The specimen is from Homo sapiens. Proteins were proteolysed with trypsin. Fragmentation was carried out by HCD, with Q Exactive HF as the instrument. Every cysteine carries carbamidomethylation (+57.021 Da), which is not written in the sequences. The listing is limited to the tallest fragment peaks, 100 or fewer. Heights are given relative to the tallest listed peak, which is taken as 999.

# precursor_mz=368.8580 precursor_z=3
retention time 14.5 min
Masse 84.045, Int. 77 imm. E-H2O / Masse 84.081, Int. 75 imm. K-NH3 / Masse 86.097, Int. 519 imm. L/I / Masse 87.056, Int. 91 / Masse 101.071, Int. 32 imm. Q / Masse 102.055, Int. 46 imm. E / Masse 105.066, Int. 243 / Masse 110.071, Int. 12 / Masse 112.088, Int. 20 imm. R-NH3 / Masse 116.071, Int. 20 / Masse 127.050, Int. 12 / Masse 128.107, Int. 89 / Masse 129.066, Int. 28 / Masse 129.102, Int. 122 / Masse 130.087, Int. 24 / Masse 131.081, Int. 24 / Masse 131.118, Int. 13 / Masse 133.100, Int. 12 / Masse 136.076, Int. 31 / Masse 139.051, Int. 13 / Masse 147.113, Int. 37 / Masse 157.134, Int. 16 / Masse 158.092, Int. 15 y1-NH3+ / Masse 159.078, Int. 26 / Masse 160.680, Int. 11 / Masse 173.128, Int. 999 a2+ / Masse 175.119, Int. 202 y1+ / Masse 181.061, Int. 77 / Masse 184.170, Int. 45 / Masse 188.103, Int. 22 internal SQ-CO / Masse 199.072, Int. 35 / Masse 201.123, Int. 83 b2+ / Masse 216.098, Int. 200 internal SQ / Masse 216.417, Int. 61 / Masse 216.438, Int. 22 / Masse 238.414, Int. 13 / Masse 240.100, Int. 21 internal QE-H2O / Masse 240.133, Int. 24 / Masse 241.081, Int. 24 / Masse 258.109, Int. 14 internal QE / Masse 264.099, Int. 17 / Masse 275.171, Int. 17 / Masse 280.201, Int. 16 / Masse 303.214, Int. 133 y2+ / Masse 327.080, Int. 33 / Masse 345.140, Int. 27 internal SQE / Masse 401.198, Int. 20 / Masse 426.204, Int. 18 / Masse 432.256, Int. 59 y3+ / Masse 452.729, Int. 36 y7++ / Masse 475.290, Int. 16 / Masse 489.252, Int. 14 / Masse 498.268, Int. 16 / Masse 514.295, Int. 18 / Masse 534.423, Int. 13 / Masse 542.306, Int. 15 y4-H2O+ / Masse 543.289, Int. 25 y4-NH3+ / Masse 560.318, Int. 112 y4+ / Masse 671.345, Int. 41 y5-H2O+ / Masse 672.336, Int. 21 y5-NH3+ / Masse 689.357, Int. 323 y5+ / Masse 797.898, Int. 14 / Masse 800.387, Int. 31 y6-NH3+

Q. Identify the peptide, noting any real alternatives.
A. SISQEQEKR
Conf.: 99%
Other candidates: none found

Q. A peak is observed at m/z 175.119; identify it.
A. m/z 175.119: y1+, the last residue (R), charge 1+.

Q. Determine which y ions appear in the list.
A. y1, y2, y3, y4, y5 and y7.

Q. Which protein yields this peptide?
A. TBC1 domain family member 15 (TBC1D15, Q8TC07), residues 392 to 400.